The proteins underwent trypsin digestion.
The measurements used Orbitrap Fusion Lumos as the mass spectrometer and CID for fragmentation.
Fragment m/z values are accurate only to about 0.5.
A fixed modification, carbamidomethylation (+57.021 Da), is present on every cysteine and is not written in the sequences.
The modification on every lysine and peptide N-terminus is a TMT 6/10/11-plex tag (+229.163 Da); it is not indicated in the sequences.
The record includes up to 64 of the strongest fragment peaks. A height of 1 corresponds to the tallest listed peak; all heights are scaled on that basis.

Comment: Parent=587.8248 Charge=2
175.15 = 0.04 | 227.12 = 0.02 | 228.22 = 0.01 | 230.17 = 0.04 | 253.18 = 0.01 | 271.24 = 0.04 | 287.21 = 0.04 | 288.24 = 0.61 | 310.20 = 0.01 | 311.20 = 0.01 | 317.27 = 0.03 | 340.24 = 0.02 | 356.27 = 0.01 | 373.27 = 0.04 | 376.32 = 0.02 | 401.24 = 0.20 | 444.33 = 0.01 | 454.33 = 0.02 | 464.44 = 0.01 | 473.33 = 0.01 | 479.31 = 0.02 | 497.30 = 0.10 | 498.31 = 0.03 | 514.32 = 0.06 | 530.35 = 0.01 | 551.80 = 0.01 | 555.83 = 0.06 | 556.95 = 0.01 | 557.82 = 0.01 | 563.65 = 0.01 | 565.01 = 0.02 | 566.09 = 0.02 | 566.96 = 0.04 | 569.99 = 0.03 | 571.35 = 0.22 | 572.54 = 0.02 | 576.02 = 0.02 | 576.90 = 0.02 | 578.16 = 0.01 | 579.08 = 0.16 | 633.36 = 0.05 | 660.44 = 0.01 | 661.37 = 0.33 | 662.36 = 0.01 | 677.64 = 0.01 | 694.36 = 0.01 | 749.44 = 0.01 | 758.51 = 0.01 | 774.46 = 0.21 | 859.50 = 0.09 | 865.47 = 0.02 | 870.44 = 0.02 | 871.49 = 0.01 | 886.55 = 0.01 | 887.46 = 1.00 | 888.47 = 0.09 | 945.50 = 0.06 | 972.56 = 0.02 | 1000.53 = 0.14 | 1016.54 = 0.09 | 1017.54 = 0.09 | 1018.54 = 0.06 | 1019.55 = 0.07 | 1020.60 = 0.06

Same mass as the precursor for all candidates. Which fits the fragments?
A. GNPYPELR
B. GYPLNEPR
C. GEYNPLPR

A, peptide GNPYPELR.

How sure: 99%
Peak identities:
  887.46 b(6)
  288.24 y(2)
  661.37 b(4)
  774.46 y(6)
  401.24 b(2)
  579.08 p-H2O++
  1000.53 b(7)
  497.30 y(4)-NH3
  859.50 a(6)
  888.47 y(7)
  514.32 y(4)
  633.36 a(4)
  373.27 a(2)
  271.24 y(2)-NH3
  175.15 y(1)
  287.21 b(1)
  498.31 b(3)
  972.56 a(7)
  662.36 b(4) isotope